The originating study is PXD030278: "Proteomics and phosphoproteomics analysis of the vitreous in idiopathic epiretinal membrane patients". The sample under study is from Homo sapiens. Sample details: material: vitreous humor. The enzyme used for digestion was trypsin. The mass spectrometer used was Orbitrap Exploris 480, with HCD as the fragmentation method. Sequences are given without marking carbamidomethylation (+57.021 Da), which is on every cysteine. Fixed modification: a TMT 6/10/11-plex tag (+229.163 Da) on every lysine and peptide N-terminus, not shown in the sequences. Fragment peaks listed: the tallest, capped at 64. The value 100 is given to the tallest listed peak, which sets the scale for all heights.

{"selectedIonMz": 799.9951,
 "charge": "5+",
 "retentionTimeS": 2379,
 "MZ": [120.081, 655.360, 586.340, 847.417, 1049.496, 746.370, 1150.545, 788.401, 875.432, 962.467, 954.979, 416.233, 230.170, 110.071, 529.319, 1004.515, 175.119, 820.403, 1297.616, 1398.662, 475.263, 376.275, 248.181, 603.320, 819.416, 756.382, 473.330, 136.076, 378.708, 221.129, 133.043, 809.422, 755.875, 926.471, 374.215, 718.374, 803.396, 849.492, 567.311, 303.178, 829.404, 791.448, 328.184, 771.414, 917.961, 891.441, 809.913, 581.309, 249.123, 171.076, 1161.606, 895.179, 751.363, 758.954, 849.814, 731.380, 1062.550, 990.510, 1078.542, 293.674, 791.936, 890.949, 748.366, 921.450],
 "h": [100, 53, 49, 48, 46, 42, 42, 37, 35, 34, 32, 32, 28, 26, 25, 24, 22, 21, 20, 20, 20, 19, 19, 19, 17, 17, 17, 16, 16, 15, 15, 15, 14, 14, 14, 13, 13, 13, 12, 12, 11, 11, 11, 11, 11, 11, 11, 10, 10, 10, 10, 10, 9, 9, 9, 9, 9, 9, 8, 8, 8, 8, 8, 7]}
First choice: ADIGCTPGSGKDYAGVFSDAGLTFTSSSGQQTAQR [99%]
Modified residues: only the fixed ones; Formula: C164[13C]8H269N45[15N]2O60S; Intensity explained: 70%; Bonds covered: 25 of 34; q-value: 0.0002; Observed mass: 3994.939 Da
Peak identities:
m/z 175.119: y1+
m/z 303.178: y2+
m/z 374.215: y3+
m/z 475.263: y4+
m/z 603.320: y5+
m/z 731.380: y6+
m/z 788.401: y7+
m/z 875.432: y8+
m/z 962.467: y9+
m/z 1049.496: y10+
m/z 1150.545: y11+
m/z 1297.616: y12+
m/z 1398.662: y13+
m/z 756.382: y14++
m/z 820.403: y16++
m/z 416.233: b2+
m/z 529.319: b3+
m/z 586.340: b4+
m/z 746.370: b5+
m/z 847.417: b6+
m/z 809.422: b12++
m/z 890.949: b13++
m/z 926.471: b14++
m/z 954.979: b15++
m/z 1004.515: b16++
m/z 829.404: b6-H2O+
m/z 917.961: b14-NH3++
m/z 718.374: a5+
m/z 221.129: int TF-CO
m/z 249.123: int TF
m/z 771.414: int PGSGKD
m/z 120.081: F immonium
m/z 133.043: C(cam) immonium
m/z 136.076: Y immonium
m/z 230.170: whole tag